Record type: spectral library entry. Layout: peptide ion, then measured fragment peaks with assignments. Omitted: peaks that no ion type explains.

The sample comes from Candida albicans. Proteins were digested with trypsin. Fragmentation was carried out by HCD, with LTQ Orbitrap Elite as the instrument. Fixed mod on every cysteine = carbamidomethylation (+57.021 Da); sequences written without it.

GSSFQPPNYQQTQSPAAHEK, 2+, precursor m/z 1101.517
101.072=0.057 = imm(Q)
110.072=0.114 = imm(H)
120.082=0.241 = imm(F)
129.103=0.034 = y1-H2O
207.114=0.080 = SF-CO internal
212.105=0.047 = PN internal
214.083=0.103 = b3-H2O
232.094=0.070 = b3
235.109=0.079 = SF internal
267.111=0.052 = HE internal
276.133=0.085 = FQ internal
309.158=0.079 = PPN internal
351.171=0.073 = a4
361.152=0.109 = b4-H2O
379.163=0.071 = b4
396.193=0.049 = y3-NH3
413.217=0.169 = y3
484.258=0.059 = y4
489.213=0.034 = b5-H2O
652.343=0.219 = y6
739.376=0.119 = y7
799.885=0.061 = y14^2
839.411=0.044 = y15-H2O^2
839.898=0.118 = y15-NH3^2
848.412=1.000 = y15^2
867.438=0.049 = y8
968.484=0.117 = y9
1096.544=0.041 = y10
1387.667=0.055 = y12
1501.711=0.042 = y13
1598.767=0.142 = y14
1678.802=0.060 = y15-NH3
1695.818=0.408 = y15
Estimated confidence: 99%

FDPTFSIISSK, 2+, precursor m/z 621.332
120.082=1.000 = imm(F)
129.103=0.442 = y1-H2O
130.087=0.172 = y1-NH3
147.114=0.291 = y1
235.108=0.141 = a2
263.104=0.091 = b2
321.179=0.121 = y3
434.264=0.091 = y4
490.282=0.144 = y9^2
634.387=0.090 = y6
781.453=0.163 = y7
882.500=0.146 = y8
979.567=0.069 = y9
Estimated confidence: 90%